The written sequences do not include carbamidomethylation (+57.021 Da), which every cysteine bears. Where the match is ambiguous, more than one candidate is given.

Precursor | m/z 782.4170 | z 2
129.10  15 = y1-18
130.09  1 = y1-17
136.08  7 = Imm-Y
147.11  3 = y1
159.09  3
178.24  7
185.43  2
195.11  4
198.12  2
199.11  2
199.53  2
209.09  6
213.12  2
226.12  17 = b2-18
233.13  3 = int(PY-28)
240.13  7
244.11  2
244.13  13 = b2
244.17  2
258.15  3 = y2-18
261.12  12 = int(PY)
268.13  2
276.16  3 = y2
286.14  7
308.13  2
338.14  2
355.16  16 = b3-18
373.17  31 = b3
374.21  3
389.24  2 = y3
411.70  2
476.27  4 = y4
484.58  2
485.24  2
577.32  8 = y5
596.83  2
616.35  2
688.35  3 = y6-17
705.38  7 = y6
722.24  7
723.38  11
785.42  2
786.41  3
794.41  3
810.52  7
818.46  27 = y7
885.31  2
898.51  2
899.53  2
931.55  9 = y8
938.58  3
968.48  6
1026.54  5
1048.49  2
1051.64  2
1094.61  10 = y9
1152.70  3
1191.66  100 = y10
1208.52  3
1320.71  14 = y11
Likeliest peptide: DKEPYILQTSLEK
P(correct): 99%
Modifications: none
Elemental formula: C70H114N16O24
Precursor error: +0.2 ppm
Intensity explained: 70%
Source protein: Elongator complex protein 1 (LOC113503364, A0A7E5WLQ1)
Position in protein: 1195-1207
Species: Trichoplusia ni
Neutral mass: 1562.819 Da
Order not fixed by the main ion series: D1-K2

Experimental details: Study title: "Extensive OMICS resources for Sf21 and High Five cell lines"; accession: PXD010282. The study's record names Spodoptera frugiperda and Trichoplusia ni. Recorded for this sample: strain: High Five; material: cells; extract: tryptic peptides, high pH reversed-phase prefractionated; method: MaxQuant Andromeda peak list, HCD FTMS. Enzyme used for proteolysis: trypsin. These are deconvoluted peaks, so an ion of higher charge, the precursor included, can appear at its 1+ m/z.